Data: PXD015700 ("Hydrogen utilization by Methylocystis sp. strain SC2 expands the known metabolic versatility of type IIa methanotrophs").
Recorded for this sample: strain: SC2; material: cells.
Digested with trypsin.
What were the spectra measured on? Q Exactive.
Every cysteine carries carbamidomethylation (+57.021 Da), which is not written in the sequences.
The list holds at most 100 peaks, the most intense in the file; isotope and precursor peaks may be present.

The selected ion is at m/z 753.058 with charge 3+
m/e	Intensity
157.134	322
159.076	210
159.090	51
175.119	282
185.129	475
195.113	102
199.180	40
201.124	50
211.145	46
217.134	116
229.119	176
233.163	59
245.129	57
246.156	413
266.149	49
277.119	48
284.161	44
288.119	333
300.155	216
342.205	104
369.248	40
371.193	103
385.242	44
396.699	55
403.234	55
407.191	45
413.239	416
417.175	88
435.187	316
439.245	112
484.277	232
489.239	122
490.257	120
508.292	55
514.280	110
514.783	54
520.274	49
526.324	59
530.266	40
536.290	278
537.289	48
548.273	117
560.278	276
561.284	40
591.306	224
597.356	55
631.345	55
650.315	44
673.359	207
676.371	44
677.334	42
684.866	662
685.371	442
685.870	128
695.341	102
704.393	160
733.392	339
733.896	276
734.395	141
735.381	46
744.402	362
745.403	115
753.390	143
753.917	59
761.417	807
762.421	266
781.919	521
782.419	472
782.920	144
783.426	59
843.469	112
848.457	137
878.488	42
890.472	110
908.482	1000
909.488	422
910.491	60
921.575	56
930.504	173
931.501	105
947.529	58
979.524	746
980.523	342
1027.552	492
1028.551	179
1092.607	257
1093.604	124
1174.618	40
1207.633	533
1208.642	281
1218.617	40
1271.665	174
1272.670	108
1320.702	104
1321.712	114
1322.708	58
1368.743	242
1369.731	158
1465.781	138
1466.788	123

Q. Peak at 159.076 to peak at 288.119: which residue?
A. Gap of 129.043 observed, consistent with residue mass 129.043 for glutamate (E).

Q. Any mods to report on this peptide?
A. No modification to report.

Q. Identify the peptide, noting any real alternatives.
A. SAEFIFPPPPFPSVAIAQDAR 0.99

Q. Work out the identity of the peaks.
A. 175.119 -> y1, 246.156 -> y2, 489.239 -> y4, 560.278 -> y5, 673.359 -> y6, 744.402 -> y7, 843.469 -> y8, 930.504 -> y9, 1027.552 -> y10, 514.280 -> y10 2+, 1174.618 -> y11, 1271.665 -> y12, 684.866 -> y13 2+, 1465.781 -> y14, 733.392 -> y14 2+, 781.919 -> y15 2+, 159.076 -> b2, 288.119 -> b3, 435.187 -> b4, 548.273 -> b5, 695.341 -> b6, 417.175 -> b4-H2O, 530.266 -> b5-H2O, 677.334 -> b6-H2O, 407.191 -> a4, 520.274 -> a5, 195.113 -> internal PP, 217.134 -> internal FP-CO, 245.129 -> internal FP, 266.149 -> internal PSV-H2O, 277.119 -> internal EF, 284.161 -> internal PSV, 536.290 -> internal PPPPF, 514.783 -> y10 2+ isotope, 537.289 -> internal PPPPF isotope, 561.284 -> y5 isotope, 685.371 -> y13 2+ isotope, 685.870 -> y13 2+ 2nd isotope, 733.896 -> y14 2+ isotope, 734.395 -> y14 2+ 2nd isotope, 745.403 -> y7 isotope, 782.419 -> y15 2+ isotope, 782.920 -> y15 2+ 2nd isotope, 783.426 -> y15 2+ 3rd isotope, 931.501 -> y9 isotope, 1028.551 -> y10 isotope, 1272.670 -> y12 isotope, 1466.788 -> y14 isotope
Further peaks fit a co-eluting peptide: ALIDLAFGITSLDR, charge 2, m/z 752.92; its peaks: 185.129 -> b2, 413.239 -> b4, 526.324 -> b5, 591.306 -> y5, 597.356 -> b6, 704.393 -> y6, 761.417 -> y7, 908.482 -> y8, 979.524 -> y9, 1092.607 -> y10, 1207.633 -> y11